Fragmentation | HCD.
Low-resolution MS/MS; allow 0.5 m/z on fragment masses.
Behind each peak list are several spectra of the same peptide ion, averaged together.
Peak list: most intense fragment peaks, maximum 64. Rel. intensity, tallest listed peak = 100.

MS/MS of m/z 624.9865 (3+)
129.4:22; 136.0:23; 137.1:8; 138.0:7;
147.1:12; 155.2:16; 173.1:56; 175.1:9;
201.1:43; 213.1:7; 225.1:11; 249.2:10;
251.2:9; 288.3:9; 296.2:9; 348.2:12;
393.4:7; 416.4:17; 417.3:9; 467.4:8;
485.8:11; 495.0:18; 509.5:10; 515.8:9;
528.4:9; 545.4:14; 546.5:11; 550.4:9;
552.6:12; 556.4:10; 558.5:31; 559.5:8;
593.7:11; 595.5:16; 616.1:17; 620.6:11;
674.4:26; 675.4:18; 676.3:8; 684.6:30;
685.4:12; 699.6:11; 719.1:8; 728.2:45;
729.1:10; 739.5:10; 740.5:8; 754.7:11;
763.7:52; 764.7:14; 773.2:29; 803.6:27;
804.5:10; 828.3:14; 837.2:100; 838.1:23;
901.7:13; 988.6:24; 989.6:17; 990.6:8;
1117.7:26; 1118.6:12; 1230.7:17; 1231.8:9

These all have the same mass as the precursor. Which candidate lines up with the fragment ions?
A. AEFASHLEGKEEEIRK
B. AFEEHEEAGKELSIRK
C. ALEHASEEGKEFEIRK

Candidate A.

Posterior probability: 99%
Explained peaks:
- 147.1: y1
- 173.1: a2
- 201.1: b2
- 348.2: b3
- 393.4: y6-H2O 2+
- 416.4: y3
- 485.8: y12 3+ or y8-H2O 2+
- 495.0: y8 2+
- 509.5: y13 3+
- 528.4: y4-NH3
- 545.4: y4
- 558.5: y14 3+
- 616.1: y10 2+
- 674.4: y5
- 684.6: y11 2+
- 719.1: y12-H2O 2+
- 728.2: y12 2+
- 763.7: y13 2+
- 803.6: y6
- 804.5: y6 13C
- 837.2: y14 2+
- 901.7: y15 2+
- 988.6: y8
- 989.6: y8 13C
- 1117.7: y9
- 1118.6: y9 13C
- 1230.7: y10
- 1231.8: y10 13C